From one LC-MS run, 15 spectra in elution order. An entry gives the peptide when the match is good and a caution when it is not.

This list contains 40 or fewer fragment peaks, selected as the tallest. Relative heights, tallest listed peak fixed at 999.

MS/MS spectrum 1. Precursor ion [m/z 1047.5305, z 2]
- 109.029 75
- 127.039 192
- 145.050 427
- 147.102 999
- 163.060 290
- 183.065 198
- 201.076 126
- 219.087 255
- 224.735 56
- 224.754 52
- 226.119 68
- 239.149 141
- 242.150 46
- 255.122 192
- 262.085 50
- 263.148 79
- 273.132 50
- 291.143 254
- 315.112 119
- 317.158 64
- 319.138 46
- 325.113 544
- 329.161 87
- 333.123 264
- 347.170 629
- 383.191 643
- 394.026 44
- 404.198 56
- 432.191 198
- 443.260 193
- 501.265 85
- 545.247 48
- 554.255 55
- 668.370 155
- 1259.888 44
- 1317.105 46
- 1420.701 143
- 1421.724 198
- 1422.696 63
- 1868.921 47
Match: C[Carbamidomethyl]TAVLQPQQEAAQPQPQAK picked at isotope +1
Estimated confidence: high
Other contenders: none found
Backbone bonds with an ion: 6 of 18; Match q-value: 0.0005; Order not shown by the fragments: C1-T2, L5-Q6, P7-Q13, P14-Q15, P16-K19
Ion assignments:
* 262.085 = b2
* 315.112 = b3-H2O
* 333.123 = b3
* 404.198 = a4
* 432.191 = b4
* 443.260 = y4
* 668.370 = y6
* 1420.701 = y13

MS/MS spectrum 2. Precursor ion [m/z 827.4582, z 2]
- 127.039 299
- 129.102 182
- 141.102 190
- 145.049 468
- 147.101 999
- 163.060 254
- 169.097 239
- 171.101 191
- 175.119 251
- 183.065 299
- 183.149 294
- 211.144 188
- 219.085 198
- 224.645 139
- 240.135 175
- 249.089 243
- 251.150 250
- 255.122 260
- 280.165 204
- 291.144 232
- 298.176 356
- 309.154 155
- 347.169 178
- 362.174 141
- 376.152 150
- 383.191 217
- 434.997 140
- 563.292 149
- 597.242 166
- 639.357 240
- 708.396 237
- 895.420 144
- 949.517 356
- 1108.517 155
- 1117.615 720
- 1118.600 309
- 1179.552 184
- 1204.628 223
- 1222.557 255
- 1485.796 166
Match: APAPISPAPAAAPPAAGAR
Estimated confidence: high
Other contenders: none found
Backbone bonds with an ion: 7 of 18; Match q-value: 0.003; Specificity: one end was not made by the enzyme; Order not shown by the fragments: A1-P2, P4-I5, P7-A8, P9-A12, P13-A18
Ion assignments:
* 141.102 = a2
* 169.097 = b2
* 175.119 = y1
* 240.135 = b3
* 280.165 = int PIS-H2O
* 298.176 = int PIS
* 639.357 = y7
* 949.517 = y11
* 1117.615 = y13
* 1204.628 = y14
* 1485.796 = y17

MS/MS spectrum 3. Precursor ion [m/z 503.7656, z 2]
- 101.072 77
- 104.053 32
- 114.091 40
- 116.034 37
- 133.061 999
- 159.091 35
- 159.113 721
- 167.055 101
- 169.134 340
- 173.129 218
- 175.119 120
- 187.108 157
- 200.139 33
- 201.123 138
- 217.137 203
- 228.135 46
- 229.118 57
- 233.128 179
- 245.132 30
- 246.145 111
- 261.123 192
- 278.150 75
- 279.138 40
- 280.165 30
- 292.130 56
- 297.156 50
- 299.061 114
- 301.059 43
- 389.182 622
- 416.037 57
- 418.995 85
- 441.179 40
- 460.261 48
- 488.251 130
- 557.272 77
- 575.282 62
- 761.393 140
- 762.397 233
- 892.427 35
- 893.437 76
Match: LMGTWLER picked at isotope +1
Estimated confidence: low
Other contenders: none found
Ion assignments:
* 104.053 = Imm-M
* 159.091 = Imm-W
* 175.119 = y1
* 217.137 = a2
* 245.132 = b2
* 761.393 = y6
* 762.397 = y6 M+1
* 892.427 = y7
* 893.437 = y7 M+1

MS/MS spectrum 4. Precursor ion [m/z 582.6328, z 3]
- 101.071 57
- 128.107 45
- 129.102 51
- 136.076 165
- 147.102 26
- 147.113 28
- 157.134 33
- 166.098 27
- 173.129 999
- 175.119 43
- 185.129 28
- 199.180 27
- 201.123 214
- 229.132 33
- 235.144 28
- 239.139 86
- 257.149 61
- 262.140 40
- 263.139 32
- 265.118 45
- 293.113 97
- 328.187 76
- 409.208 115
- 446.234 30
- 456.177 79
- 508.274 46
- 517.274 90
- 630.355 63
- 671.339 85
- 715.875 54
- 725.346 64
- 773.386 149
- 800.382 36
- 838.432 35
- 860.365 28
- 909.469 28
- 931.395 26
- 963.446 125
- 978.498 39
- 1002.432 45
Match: MREEGEAGAALLAEAAR picked at isotope +1
Estimated confidence: high
Other contenders: none found
Backbone bonds with an ion: 7 of 16; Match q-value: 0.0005; Order not shown by the fragments: M1-G8, E14-A16
Ion assignments:
* 175.119 = y1
* 229.132 = y2-NH3
* 446.234 = y4
* 517.274 = y5
* 630.355 = y6
* 860.365 = b8
* 931.395 = b9
* 1002.432 = b10

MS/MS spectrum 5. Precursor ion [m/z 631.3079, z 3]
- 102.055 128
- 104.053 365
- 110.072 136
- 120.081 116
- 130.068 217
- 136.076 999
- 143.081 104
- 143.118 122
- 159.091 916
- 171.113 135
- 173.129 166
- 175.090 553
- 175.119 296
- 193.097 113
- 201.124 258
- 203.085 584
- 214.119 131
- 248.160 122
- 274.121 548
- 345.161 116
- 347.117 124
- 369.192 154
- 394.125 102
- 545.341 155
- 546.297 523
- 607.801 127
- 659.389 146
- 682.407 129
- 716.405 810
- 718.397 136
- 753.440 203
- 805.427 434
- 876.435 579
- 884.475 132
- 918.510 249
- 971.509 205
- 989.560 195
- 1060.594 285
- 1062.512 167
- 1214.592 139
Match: LGYDDINESMAHTGIVR picked at isotope +1
Estimated confidence: very high
Other contenders: none found
Backbone bonds with an ion: 8 of 16; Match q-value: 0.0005; Order not shown by the fragments: L1-G2, Y3-I6, N7-E8, T13-V16
Ion assignments:
* 102.055 = Imm-E
* 104.053 = Imm-M
* 110.072 = Imm-H
* 136.076 = Imm-Y
* 143.118 = a2
* 171.113 = b2
* 175.119 = y1
* 394.125 = int YDD
* 545.341 = y5
* 607.801 = y11++
* 682.407 = y6
* 753.440 = y7
* 884.475 = y8
* 971.509 = y9
* 1214.592 = y11

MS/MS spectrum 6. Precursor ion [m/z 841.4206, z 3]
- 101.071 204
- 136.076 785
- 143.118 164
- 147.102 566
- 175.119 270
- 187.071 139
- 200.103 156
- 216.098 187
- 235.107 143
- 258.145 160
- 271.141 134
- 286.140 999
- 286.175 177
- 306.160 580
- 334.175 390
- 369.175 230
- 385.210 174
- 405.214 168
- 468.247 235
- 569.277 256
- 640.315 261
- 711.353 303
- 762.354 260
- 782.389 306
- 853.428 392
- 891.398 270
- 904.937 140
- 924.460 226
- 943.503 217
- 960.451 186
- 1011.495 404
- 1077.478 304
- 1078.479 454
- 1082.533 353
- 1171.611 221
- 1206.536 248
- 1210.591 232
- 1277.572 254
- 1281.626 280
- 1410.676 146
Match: ADVVSLQGNVQEAQASAAAAAGHAER picked at isotope +1
Estimated confidence: very high
Other contenders: none found
Backbone bonds with an ion: 16 of 25; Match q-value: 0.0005; Order not shown by the fragments: A1-D2, S5-Q7, G8-Q11, G22-E25
Ion assignments:
* 101.071 = Imm-Q
* 175.119 = y1
* 187.071 = b2
* 200.103 = int AQ
* 258.145 = a3
* 271.141 = int GNV
* 286.140 = b3
* 286.175 = int VVS
* 385.210 = b4
* 569.277 = y5
* 640.315 = y6
* 711.353 = y7
* 782.389 = y8
* 853.428 = y9
* 904.937 = y19++
* 924.460 = y10
* 960.451 = y20-NH3++
* 1011.495 = y11
* 1082.533 = y12
* 1210.591 = y13
* 1281.626 = y14
* 1410.676 = y15

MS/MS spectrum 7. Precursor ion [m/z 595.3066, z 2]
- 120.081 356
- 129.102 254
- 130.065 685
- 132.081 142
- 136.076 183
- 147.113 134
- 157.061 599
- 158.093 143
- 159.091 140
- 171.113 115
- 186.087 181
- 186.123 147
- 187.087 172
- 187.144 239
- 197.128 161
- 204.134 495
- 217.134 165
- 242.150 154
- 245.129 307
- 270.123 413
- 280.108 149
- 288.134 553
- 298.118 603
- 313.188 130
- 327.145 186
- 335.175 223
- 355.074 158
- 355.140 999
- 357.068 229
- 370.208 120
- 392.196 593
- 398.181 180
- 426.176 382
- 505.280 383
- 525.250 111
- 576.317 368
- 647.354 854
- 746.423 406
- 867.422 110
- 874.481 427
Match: NAFIAFASYGK picked at isotope +1
Estimated confidence: very low
Other contenders: AVAAADDAVTASK (very low)
Ion assignments for the leading candidate:
* 120.081 = Imm-F
* 129.102 = y1-H2O
* 136.076 = Imm-Y
* 147.113 = y1
* 158.093 = a2
* 186.087 = b2
* 186.123 = y2-H2O
* 204.134 = y2

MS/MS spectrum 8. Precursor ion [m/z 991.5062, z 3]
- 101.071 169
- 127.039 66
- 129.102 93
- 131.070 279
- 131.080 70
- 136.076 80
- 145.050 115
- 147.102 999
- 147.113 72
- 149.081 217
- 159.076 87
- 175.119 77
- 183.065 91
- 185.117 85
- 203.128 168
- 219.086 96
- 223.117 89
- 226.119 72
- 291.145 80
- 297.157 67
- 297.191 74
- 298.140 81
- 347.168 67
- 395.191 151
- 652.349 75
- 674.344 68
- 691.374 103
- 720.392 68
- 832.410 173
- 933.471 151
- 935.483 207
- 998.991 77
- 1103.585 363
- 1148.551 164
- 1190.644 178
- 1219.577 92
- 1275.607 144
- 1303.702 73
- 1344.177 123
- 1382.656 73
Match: SAQPPAEPAKPPVTFAYASQTGTGEEIAR picked at isotope +1
Estimated confidence: high
Other contenders: none found
Backbone bonds with an ion: 8 of 28; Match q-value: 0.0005; Order not shown by the fragments: S1-A2, Q3-A16, S19-Q20, G22-T23, G24-A28
Ion assignments:
* 101.071 = Imm-Q
* 131.080 = a2
* 136.076 = Imm-Y
* 159.076 = b2
* 175.119 = y1
* 674.344 = y6
* 832.410 = y8
* 933.471 = y9
* 1148.551 = y11
* 1219.577 = y12
* 1382.656 = y13

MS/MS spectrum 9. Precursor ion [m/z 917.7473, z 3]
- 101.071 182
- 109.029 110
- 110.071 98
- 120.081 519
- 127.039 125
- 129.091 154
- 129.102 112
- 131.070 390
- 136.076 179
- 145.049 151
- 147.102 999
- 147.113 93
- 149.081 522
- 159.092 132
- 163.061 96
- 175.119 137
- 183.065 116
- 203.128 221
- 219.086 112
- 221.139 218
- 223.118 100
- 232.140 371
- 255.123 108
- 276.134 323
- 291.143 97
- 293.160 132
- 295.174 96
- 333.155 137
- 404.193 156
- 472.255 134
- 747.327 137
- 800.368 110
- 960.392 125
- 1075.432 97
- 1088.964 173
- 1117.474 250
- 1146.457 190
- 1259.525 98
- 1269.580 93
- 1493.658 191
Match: AGFQLGPGVDEDAPHLADC[Carbamidomethyl]GGGGAGPDGR picked at isotope +1
Estimated confidence: high
Other contenders: none found
Backbone bonds with an ion: 12 of 28; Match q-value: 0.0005; Order not shown by the fragments: A1-F3, P7-A13, P14-H15, G20-D27
Ion assignments:
* 101.071 = a2
* 110.071 = Imm-H
* 120.081 = Imm-F
* 175.119 = y1
* 232.140 = y2
* 276.134 = b3
* 333.155 = int GFQ
* 404.193 = b4
* 747.327 = y16++
* 800.368 = y10
* 960.392 = y11
* 1075.432 = y12
* 1088.964 = y23++
* 1117.474 = y24++
* 1146.457 = y13
* 1259.525 = y14
* 1493.658 = y16

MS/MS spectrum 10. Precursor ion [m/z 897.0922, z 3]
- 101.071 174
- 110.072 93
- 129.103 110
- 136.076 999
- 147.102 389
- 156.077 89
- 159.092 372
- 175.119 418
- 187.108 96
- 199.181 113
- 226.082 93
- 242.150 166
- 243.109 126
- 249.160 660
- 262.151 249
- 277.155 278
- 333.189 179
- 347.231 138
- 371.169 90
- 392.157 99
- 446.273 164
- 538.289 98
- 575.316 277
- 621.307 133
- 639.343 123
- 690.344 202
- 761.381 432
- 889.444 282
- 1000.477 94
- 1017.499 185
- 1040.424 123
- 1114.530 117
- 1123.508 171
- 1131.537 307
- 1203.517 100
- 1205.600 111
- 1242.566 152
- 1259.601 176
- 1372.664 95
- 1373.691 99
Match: YIEDQYNNYLLQNQQADELASR picked at isotope +1
Estimated confidence: very high
Other contenders: none found
Backbone bonds with an ion: 13 of 21; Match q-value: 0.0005; Order not shown by the fragments: Y1-I2, E3-N8, Y9-L11
Ion assignments:
* 101.071 = Imm-Q
* 136.076 = Imm-Y
* 175.119 = y1
* 242.150 = int LQ
* 243.109 = int QN
* 249.160 = a2
* 262.151 = y2
* 277.155 = b2
* 333.189 = y3
* 371.169 = int QNQ
* 392.157 = int YNN
* 446.273 = y4
* 575.316 = y5
* 690.344 = y6
* 761.381 = y7
* 889.444 = y8
* 1000.477 = y9-NH3
* 1017.499 = y9
* 1040.424 = b8
* 1131.537 = y10
* 1242.566 = y11-NH3
* 1259.601 = y11

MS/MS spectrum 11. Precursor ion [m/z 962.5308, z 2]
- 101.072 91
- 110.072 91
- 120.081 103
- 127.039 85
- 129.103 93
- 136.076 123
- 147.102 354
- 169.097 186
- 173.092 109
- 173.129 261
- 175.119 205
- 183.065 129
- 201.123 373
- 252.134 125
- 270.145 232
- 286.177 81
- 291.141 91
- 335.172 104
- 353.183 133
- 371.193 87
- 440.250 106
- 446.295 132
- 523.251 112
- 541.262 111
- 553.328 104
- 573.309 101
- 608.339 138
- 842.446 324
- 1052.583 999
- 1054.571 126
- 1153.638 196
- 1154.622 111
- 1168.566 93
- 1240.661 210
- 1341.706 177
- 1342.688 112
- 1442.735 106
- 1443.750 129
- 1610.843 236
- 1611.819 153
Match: SLLPATTSTPLPTAGGGGGIR
Estimated confidence: very high
Other contenders: none found
Backbone bonds with an ion: 9 of 20; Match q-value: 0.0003; Specificity: one end was not made by the enzyme; Order not shown by the fragments: S1-L2, P4-T6, P10-L11, P12-A14, G15-I20
Ion assignments:
* 169.097 = int PA
* 173.092 = int AT
* 173.129 = a2
* 175.119 = y1
* 201.123 = b2
* 252.134 = int PAT-H2O
* 270.145 = int PAT
* 371.193 = int PATT
* 573.309 = y7
* 842.446 = y10
* 1052.583 = y12
* 1153.638 = y13
* 1240.661 = y14
* 1341.706 = y15
* 1610.843 = y18

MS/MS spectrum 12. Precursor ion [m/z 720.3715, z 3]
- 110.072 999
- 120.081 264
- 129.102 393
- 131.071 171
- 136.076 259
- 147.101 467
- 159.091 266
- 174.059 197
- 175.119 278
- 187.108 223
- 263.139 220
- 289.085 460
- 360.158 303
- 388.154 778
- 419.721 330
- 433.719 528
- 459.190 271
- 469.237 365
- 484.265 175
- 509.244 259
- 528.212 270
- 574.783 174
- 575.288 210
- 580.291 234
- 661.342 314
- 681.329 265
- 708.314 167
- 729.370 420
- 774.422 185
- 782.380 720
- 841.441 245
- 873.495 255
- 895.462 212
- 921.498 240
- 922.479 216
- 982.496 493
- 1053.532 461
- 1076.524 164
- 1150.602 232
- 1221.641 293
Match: RLDALC[Carbamidomethyl]HAAGTAFIWAQTR picked at isotope +1
Estimated confidence: high
Other contenders: none found
Backbone bonds with an ion: 8 of 18; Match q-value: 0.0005; Order not shown by the fragments: R1-C6, G10-A12, W15-T18
Ion assignments:
* 110.072 = Imm-H
* 120.081 = Imm-F
* 159.091 = Imm-W
* 175.119 = y1
* 433.719 = b7++
* 469.237 = b8++
* 574.783 = b11-H2O++
* 575.288 = b11-H2O++ M+1
* 661.342 = y5
* 729.370 = b6
* 774.422 = y6
* 921.498 = y7
* 1150.602 = y10
* 1221.641 = y11

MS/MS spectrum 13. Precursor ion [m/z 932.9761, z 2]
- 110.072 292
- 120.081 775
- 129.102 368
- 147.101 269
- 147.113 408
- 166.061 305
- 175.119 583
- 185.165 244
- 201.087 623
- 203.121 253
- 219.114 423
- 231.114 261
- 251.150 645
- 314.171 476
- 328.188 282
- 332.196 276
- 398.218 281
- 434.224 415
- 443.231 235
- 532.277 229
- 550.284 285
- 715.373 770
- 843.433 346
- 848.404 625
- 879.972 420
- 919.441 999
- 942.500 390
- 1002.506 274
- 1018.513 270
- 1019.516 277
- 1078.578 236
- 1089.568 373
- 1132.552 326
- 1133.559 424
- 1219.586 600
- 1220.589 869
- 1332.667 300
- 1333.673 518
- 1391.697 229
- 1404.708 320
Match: EALFALSNVAGANC[Carbamidomethyl]ATVR picked at isotope +1
Estimated confidence: very high
Other contenders: none found
Backbone bonds with an ion: 9 of 17; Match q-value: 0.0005; Order not shown by the fragments: E1-A2, F4-A5, G11-V17
Ion assignments:
* 120.081 = Imm-F
* 175.119 = y1
* 201.087 = b2
* 314.171 = b3
* 332.196 = int ALF
* 443.231 = b4-H2O
* 532.277 = b5
* 848.404 = y8
* 919.441 = y9
* 1018.513 = y10
* 1019.516 = y10 M+1
* 1132.552 = y11
* 1133.559 = y11 M+1
* 1219.586 = y12
* 1220.589 = y12 M+1
* 1332.667 = y13
* 1333.673 = y13 M+1

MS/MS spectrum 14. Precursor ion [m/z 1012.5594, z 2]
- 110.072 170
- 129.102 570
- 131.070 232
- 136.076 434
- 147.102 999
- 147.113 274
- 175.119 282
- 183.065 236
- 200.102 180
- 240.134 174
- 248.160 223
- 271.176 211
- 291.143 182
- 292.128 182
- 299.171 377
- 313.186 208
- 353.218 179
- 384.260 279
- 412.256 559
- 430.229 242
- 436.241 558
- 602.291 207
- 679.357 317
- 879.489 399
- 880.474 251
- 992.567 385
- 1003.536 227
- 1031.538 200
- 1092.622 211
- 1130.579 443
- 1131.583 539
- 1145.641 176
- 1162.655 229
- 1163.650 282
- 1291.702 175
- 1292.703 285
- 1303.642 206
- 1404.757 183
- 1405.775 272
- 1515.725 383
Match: KAYQQLEAVLSLGSVSTTK picked at isotope +1
Estimated confidence: high
Other contenders: none found
Backbone bonds with an ion: 8 of 18; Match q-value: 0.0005; Order not shown by the fragments: K1-L6, A8-V9, S11-L12, G13-V15, S16-T17
Ion assignments:
* 129.102 = y1-H2O
* 136.076 = Imm-Y
* 147.113 = y1
* 248.160 = y2
* 436.241 = y4
* 602.291 = b5-NH3
* 679.357 = y7
* 879.489 = y9
* 992.567 = y10
* 1003.536 = prec-NH3++
* 1031.538 = b9
* 1145.641 = y12-NH3
* 1162.655 = y12
* 1163.650 = y12 M+1
* 1291.702 = y13
* 1292.703 = y13 M+1

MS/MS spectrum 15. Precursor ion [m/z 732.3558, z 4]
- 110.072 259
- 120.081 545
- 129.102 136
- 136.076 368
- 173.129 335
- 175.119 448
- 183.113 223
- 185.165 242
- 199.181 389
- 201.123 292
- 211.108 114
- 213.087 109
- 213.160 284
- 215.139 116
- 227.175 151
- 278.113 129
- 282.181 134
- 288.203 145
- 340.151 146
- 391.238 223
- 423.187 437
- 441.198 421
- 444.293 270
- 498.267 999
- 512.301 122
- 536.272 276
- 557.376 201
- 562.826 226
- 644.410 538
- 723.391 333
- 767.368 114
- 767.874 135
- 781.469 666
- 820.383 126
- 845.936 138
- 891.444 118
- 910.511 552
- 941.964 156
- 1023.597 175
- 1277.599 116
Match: FLHEDKPEFINYIAFSC[Carbamidomethyl]TVDPPER picked at isotope +2
Estimated confidence: low
Other contenders: none found
Ion assignments:
* 110.072 = Imm-H
* 120.081 = Imm-F
* 136.076 = Imm-Y
* 175.119 = y1
* 498.267 = y4
* 767.368 = b12++
* 767.874 = b12++ M+1
* 891.444 = y15++

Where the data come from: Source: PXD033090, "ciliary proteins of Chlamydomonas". The sample derives from Chlamydomonas reinhardtii. Cilia isolated by pH shock deciliation and sucrose gradient; RIPA lysis, acetone precipitation, reduction/alkylation, trypsin digestion in SDC; nano-LC C18 (EASY-nLC1200) on Q Exactive HF-X, DDA top 20 HCD; label-free quantification. Sample details: strain: 21gr (CC-1690, mt+); genotype: wild type; material: cilia. Protein cleavage by trypsin. Dissociation method: HCD.